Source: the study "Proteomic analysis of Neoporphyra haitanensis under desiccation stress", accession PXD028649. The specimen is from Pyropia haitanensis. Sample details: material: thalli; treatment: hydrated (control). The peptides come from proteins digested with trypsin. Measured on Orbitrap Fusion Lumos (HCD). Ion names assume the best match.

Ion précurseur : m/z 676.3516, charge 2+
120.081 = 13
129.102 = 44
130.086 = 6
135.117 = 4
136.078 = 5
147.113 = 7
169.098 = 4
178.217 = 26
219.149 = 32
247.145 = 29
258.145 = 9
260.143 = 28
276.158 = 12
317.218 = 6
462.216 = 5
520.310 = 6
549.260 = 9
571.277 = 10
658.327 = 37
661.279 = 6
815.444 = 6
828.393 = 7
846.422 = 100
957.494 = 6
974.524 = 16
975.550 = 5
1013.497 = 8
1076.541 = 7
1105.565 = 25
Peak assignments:
120.08  F immonium
129.10  y1-18
130.09  y1-17
147.11  y1
219.15  a2
247.15  b2
258.15  y2-18
260.14  int. MK
276.16  y2
462.22  y4
549.26  y5
571.28  int. PSLSAD
828.39  y8-18
846.42  y8
957.49  y9-17
974.52  y9
1076.54  b10
1105.57  y10
Peptide call: FVMKPSLSADEK
Estimated probability: 99%
Modifications: none | Formula: C60H98N14O19S | Theoretical neutral mass: 1350.6853 Da | Cleavages seen: 7 of 11 | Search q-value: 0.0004